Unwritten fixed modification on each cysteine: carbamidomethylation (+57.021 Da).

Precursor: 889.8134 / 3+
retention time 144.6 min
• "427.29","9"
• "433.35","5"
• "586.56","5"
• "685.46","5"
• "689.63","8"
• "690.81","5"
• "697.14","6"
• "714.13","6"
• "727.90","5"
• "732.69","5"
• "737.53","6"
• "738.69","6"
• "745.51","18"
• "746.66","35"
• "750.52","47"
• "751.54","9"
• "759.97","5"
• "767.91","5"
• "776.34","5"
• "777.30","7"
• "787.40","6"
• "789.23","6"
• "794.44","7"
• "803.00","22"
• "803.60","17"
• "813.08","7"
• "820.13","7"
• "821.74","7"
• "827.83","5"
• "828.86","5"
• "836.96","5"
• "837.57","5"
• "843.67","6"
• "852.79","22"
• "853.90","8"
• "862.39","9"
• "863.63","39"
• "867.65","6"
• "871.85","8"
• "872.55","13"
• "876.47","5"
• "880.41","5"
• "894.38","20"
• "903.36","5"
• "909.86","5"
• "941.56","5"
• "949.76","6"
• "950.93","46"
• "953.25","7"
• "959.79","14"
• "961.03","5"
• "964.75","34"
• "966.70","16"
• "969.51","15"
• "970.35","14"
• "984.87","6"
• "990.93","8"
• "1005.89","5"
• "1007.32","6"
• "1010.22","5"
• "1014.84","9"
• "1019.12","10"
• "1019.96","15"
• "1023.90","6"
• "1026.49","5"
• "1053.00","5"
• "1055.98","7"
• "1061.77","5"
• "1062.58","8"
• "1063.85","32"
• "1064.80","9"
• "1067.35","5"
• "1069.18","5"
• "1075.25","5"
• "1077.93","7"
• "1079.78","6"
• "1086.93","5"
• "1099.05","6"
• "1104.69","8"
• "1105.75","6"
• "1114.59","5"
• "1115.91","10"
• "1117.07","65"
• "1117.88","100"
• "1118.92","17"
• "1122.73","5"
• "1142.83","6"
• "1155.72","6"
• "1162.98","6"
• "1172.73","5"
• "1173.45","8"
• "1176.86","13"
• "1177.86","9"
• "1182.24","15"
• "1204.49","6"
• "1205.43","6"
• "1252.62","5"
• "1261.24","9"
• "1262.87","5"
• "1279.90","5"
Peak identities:
- 750.52: y6
- 863.63: y7 +I
- 964.75: y8 +T
- 1063.85: y9 +V
- 1176.86: y10 +I
- 427.29: b8++
- 966.70: b9 +I
- 746.66: b14++
- 852.79: b16++ +IV
- 959.79: b18++ +TI
- 894.38: b17-H2O++
- 950.93: b18-H2O++
- 745.51: y13++ or y20-H2O+++
- 803.00: b15++ or y14++
- 751.54: y6 isotope
- 1064.80: y9 isotope
- 1177.86: y10 isotope
Proposed peptide: ETSVAHIDIPDVDVIVTIPTYELK, probability 99%
PTMs: none | Calculated monoisotopic mass: 2666.4055 Da | Precursor error: +4.8 ppm | Matched intensity: 36% | Backbone bonds with an ion: 7 of 23 | Source protein: Homoserine kinase (thrB, A6QGN2) | Location: 155-178 | Species: Staphylococcus aureus | Neutral mass: 2666.418 Da | Order not fixed by the main ion series: E1-D8, P10-V14, P19-K24

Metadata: The origin of the sample is Staphylococcus aureus subsp. aureus str. Newman. Sample conditions: strain: Newman; material: cells; medium: chemically defined medium without methionine; treatment: methionine addition after methionine deprivation; dose: 10 mM methionine; time: 60 min after methionine addition; method: Orbitrap Elite, label-free. Digestion: trypsin. Fragmentation method: CID. The fragment scans are low resolution (about ±0.5 m/z).